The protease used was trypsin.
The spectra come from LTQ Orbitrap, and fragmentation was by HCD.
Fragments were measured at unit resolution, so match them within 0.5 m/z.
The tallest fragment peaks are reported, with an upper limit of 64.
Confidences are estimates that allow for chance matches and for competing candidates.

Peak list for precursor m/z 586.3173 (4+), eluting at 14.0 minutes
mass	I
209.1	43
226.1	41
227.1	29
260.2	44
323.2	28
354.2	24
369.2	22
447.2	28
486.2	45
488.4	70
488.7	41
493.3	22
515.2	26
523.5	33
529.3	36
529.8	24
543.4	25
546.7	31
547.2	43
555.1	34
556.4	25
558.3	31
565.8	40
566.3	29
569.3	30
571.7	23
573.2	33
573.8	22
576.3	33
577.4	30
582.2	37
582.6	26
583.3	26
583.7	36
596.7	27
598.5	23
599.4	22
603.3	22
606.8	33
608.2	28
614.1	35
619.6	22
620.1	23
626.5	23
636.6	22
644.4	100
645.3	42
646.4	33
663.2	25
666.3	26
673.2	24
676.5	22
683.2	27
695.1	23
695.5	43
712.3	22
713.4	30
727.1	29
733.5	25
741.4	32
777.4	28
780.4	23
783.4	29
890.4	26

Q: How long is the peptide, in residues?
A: Number of residues: 21.

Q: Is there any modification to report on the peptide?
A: None.

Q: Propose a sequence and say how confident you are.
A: HAQKPSQPKQPPKDSTTPEIK
Est. probability: 0.99

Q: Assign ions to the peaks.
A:
* 209.1 = b2
* 260.2 = y2
* 447.2 = b4-H2O
* 486.2 = y4
* 523.5 = b14^3+
* 558.3 = y10^2+
* 565.8 = b10^2+
* 569.3 = y5-H2O
* 606.8 = y11^2+
* 663.2 = b12^2+
* 712.3 = y19^3+
* 727.1 = b13^2+
* 777.4 = b7
* 783.4 = y14^2+
* 890.4 = y8